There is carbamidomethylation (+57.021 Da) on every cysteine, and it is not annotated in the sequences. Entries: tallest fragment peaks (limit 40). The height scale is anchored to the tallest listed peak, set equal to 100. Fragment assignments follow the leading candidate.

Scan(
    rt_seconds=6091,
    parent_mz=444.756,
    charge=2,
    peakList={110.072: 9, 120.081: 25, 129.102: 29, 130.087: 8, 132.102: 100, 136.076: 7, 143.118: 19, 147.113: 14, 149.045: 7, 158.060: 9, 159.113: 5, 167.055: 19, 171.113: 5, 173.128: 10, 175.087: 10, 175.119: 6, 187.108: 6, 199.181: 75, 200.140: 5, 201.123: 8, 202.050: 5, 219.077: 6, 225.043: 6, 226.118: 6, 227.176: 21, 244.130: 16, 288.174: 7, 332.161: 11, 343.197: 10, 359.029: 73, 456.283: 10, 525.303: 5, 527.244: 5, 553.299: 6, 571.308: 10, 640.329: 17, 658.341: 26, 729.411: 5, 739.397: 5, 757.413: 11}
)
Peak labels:
132.102,y1+ +L
244.130,b2+ +KD
343.197,b3+ +V
456.283,b4+ +L
571.308,b5+ +D
658.341,b6+ +S
757.413,b7+ +V
226.118,b2-H2O+
553.299,b5-H2O+
640.329,b6-H2O+
739.397,b7-H2O+
729.411,a7+
Suggested sequence: KDVLDSVL
Probability correct: 0.99
Modifications: none | Formula: C39H69N9O14 | Calculated monoisotopic mass: 887.4964 Da | Bonds covered: 6 of 7 | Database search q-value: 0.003 | Species: Homo sapiens | Specificity: one end was not made by the enzyme

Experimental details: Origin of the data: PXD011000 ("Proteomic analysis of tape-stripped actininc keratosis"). The sample derives from Homo sapiens. Conditions of this sample: material: skin stratum corneum (tape strip); clinical group: actinic keratosis lesion. Protease for the digest: trypsin. The instrument in this experiment was Q Exactive; ions were fragmented by HCD.